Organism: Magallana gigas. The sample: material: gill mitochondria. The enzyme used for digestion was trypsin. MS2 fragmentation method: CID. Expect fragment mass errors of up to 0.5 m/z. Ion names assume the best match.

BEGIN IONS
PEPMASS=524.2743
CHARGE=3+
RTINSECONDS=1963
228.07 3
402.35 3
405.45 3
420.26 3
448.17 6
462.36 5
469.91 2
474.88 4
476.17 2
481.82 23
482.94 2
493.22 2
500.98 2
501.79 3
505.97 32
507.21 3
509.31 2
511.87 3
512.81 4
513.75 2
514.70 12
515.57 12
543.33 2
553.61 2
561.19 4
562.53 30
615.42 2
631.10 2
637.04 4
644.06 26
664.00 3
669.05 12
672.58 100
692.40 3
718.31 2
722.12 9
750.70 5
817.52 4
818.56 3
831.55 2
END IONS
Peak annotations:
- b3, 228.07
- y3, 402.35
- y7^2, 405.45
- b5, 448.17
- y8^2, 462.36
- y13^3, 481.82
- y9^2, 505.97
- b6-H2O, 543.33
- b6, 561.19
- y10^2, 562.53
- y5, 615.42
- y11^2, 644.06
- y12^2, 672.58
- y13^2, 722.12
Proposed peptides: {"AGVGYLSNGHNVVQR": "confident, 99%"}
Modifications: none
Chemical formula: C67H107N23O21
Theoretical neutral mass: 1569.8012 Da
Intensity explained: 71%
Cleavages seen: 9 of 14